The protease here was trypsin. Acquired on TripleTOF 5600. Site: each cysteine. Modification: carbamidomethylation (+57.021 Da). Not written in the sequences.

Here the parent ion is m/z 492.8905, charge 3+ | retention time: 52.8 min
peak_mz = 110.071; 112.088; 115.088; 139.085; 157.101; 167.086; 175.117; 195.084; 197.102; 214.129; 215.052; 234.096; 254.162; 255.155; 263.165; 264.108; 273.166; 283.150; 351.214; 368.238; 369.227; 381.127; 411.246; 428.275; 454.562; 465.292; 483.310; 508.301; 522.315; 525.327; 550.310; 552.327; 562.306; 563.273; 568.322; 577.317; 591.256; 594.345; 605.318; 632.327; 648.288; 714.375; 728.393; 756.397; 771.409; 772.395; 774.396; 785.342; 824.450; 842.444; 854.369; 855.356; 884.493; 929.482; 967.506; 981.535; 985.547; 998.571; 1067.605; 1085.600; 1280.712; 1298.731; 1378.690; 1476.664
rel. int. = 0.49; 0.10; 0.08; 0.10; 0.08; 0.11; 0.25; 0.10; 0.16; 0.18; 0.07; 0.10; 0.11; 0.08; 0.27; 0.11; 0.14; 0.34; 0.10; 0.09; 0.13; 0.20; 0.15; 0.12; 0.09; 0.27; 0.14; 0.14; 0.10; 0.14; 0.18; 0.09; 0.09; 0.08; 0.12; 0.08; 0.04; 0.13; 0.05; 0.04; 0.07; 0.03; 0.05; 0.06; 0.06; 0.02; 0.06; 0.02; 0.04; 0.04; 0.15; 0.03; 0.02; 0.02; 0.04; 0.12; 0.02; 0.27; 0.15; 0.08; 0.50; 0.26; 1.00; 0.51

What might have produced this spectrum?
GRS(+79.97)PLGHS(+79.97)PPRR [0.99]

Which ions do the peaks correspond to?
1476.664 (prec) | 110.071 (imm H) | 283.150 (b(3)-H3PO4) | 263.165 (y(4)++) | 998.571 (y(9)-H3PO4) | 175.117 (y(1)) | 381.127 (b(3)) | 214.129 (b(2)) | 550.310 (b(6)-H3PO4) | 197.102 (b(2)-NH3) | 854.369 (b(8)-H3PO4) | 411.246 (y(3)-NH3) | 525.327 (y(4)) | 508.301 (y(4)-NH3) | 594.345 (y(5)-H3PO4) | 428.275 (y(3)) | 351.214 (int(PPR)) | 112.088 (imm R-NH3) | 648.288 (b(6)) | 591.256 (b(5)) | 785.342 (b(7))

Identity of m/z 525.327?
m/z 525.327 corresponds to y(4), i.e. the last 4 residues (PPRR), charge 1+.

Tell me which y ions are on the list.
y1, y3 and y4.

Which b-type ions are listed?
b2, b3, b5, b6 and b7.